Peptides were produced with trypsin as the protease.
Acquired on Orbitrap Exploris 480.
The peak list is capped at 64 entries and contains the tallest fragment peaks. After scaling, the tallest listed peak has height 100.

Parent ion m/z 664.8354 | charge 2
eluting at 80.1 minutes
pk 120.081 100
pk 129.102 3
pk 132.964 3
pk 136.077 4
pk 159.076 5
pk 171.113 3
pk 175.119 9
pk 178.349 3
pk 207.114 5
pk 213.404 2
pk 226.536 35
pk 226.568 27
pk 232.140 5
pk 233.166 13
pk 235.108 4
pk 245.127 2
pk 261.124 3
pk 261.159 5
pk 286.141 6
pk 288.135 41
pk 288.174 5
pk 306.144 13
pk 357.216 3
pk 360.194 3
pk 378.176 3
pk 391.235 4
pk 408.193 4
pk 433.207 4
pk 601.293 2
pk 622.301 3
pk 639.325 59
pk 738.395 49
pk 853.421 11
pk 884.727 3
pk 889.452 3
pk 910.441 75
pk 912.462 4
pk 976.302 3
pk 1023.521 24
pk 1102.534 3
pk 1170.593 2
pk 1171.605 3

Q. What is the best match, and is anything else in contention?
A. ASFLGDVPFYGR
Conf.: 99%

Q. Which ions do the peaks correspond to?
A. [(120.081, "imm F"), (136.077, "imm Y"), (159.076, "b2"), (171.113, "internal LG"), (175.119, "y1"), (207.114, "internal SF-CO"), (232.140, "y2"), (233.166, "internal FL-CO"), (235.108, "internal SF"), (245.127, "internal PF"), (261.159, "internal FL"), (286.141, "internal LGD"), (288.135, "b3-H2O"), (306.144, "b3"), (378.176, "y3-NH3"), (408.193, "internal PFY"), (433.207, "internal FLGD"), (622.301, "y5-NH3"), (639.325, "y5"), (738.395, "y6"), (853.421, "y7"), (910.441, "y8"), (1023.521, "y9"), (1170.593, "y10")]

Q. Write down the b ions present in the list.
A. b2 and b3.

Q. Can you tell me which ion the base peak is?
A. Ion imm F is the peak at m/z 120.081: the immonium ion of phenylalanine.